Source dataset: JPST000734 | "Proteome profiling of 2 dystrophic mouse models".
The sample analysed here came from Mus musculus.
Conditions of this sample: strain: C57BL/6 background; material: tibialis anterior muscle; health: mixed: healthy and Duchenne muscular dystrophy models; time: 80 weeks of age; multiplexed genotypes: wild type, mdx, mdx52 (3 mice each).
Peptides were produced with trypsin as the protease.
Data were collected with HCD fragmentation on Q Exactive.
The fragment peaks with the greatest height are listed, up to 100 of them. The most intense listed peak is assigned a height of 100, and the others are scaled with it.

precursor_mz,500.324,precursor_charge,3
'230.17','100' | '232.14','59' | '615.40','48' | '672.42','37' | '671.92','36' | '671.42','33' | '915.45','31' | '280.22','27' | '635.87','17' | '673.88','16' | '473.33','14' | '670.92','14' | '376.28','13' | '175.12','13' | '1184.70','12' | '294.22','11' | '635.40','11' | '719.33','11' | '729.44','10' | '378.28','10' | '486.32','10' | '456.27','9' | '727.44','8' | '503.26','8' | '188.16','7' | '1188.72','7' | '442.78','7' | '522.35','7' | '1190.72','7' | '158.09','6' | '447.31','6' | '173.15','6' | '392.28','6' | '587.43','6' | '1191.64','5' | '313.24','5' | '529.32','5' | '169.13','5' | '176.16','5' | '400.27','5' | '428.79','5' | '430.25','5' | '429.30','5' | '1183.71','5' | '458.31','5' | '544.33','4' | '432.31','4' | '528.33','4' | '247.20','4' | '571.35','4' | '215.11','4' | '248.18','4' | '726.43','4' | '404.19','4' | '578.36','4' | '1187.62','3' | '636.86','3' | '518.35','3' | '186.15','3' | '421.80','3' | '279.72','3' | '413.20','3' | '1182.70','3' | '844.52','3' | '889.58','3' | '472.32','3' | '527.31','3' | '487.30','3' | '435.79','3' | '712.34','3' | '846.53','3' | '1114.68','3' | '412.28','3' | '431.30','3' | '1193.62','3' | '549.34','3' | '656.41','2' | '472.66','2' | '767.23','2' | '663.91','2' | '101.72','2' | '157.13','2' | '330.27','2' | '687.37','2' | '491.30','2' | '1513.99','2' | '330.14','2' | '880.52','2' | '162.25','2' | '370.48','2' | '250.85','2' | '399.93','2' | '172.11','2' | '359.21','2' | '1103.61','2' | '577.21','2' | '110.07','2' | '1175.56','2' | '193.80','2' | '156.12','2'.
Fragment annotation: 230.17 -> whole tag | 376.28 -> y1 | 429.30 -> y2-H2O | 442.78 -> b4 2+ | 447.31 -> y2 | 456.27 -> b2 | 518.35 -> y3 | 522.35 -> y6 2+ | 527.31 -> b3 | 578.36 -> y7-NH3 2+ | 615.40 -> y4
Proposed sequence: [TMT6plex]-PEAK[TMT6plex]PAAK[TMT6plex], probability 90%
Modifications: a TMT 6/10/11-plex tag on the N-terminus, a TMT 6/10/11-plex tag on K4 and a TMT 6/10/11-plex tag on K8
Elemental formula: C60[13C]12H122N13[15N]3O17
Monoisotopic mass: 1497.9487 Da
Intensity explained: 25%
Neutral mass: 1497.950 Da
Residues whose order the peaks leave open: P1-E2